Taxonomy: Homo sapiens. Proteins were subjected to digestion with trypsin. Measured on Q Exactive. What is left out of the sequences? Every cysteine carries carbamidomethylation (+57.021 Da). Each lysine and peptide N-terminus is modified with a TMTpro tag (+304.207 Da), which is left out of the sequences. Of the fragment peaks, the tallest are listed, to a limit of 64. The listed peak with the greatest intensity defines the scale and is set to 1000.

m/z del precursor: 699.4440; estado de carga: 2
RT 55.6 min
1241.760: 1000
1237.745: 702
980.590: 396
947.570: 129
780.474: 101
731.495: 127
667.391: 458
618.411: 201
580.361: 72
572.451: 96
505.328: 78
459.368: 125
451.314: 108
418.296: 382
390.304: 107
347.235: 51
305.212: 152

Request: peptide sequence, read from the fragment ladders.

The neutral mass calculated from the precursor m/z 699.4440 and charge 2+ is 1396.873 Da.

The y series goes from the C-terminus, and its starting value is water plus a proton (19.018):
y1 451.314: +432.296 = K(+304.21)
y2 580.361: +129.047 = E
y3 667.391: +87.030 = S
y4 780.474: +113.083 = L/I
y6 980.590: +200.116 = possibly L/I + S, or T + V
The whole peptide (MH+) lies 417.29 above the last y ion, matching L/I with the terminal +304.21

From a start of one proton (1.007), the b ions read from the N-terminal end:
b1 418.296: +417.289 = L/I with the terminal +304.21
b2 505.328: +87.032 = S
b3 618.411: +113.083 = L/I
b4 731.495: +113.084 = L/I
b6 947.570: +216.075 = possibly D + T, or E + S
From the final b ion to the whole peptide (MH+ minus water): 432.30 = K(+304.21)

The matched peptide is ISLISEK, calculated mass 1396.879 Da. Telling L from I takes more than these masses.

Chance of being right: 85%
Alternatives: LSLLSEK (prob. 5%); ISLLSEK (prob. 5%)
Explained peaks (first sequence):
ion	m/z
y3	667.391
y6	980.590
b1	418.296
b3	618.411
intact tag	305.212
b6	947.570
b4	731.495
y1	451.314
a1	390.304
y4	780.474
b2	505.328
y2	580.361